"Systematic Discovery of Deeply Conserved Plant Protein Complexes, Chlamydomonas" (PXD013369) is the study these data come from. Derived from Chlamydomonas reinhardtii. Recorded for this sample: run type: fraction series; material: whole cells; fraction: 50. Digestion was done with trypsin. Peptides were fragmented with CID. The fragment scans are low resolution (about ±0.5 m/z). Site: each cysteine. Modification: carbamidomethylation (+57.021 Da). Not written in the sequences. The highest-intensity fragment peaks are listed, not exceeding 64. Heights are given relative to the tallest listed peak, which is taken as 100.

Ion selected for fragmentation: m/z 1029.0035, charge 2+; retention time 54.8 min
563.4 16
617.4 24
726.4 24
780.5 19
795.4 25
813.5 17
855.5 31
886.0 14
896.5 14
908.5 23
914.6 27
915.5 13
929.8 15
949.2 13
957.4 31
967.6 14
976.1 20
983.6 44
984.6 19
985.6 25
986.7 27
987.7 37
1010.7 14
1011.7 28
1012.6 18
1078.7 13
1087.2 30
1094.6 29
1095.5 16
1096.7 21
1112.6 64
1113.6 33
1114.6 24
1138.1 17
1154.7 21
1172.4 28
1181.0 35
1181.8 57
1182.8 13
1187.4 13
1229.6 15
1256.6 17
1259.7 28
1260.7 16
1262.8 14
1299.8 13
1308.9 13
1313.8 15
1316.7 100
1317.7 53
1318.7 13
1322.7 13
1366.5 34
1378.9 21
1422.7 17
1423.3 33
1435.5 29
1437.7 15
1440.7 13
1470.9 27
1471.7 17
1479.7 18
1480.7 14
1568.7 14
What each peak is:
y6 617.4
y7 780.5
y8 908.5
y10 1094.6
y12 1322.7
y13 1437.7
y14 1568.7
b12 1440.7
b11-18 1259.7
b12-18 1422.7
b13-18 1479.7
y10 13C 1095.5
b11-18 13C 1260.7
Peptide call: LYLVMDDLADQYGNGTLR
ID confidence: 90%
Chemical formula: C90H141N23O30S
Monoisotopic mass: 2055.9935 Da
Backbone bonds with an ion: 7 of 17
Source protein: Uncharacterized protein (CHLRE_08g365692v5, A0A2K3DGU2)
Taxon: Chlamydomonas reinhardtii